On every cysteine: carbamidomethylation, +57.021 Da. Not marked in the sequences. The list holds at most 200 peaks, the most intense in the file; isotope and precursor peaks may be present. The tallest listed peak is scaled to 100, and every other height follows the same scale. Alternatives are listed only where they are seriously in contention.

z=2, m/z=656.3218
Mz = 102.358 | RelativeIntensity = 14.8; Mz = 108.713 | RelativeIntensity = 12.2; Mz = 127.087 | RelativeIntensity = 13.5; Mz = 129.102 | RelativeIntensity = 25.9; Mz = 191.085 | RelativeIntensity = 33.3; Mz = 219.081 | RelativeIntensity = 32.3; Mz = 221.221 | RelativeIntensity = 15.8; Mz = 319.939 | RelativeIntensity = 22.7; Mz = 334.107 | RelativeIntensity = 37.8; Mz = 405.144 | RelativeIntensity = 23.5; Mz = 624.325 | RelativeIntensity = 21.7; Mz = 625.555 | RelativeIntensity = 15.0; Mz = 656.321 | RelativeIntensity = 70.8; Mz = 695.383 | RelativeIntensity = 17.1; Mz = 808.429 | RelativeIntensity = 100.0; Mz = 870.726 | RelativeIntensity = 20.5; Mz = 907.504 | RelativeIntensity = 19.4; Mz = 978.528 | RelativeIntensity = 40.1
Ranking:
1) M[+15.9949]ADAVGYAGQKGK (90%)
Modifications: oxidation on M1 | Chemical formula: C55H90N16O19S | Share of listed intensity explained: 75% | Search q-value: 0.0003 | Source protein: Oleosin 21.2 kDa (At5g40420, Q39165) | Location: 149-161 | Precursor neutral mass: 1310.629 Da
Annotated peaks:
ion	m/z
y1-H2O	129.102
a2	191.085
b2	219.081
b3	334.107
b4	405.144
parent-CH4SO 2+	624.325
parent 2+	656.321
y8	808.429
y9	907.504
y10	978.528

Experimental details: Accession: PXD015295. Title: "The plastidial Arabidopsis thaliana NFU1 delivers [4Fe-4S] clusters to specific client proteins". The biological source of the sample is Arabidopsis thaliana. Conditions of this sample: material: seedlings; time: 14 days; extract: anti-GFP co-immunoprecipitate. Proteins were cut into peptides with trypsin. Recorded on Q Exactive. Where isotope peaks gave a fragment's charge, it was converted to its singly charged m/z.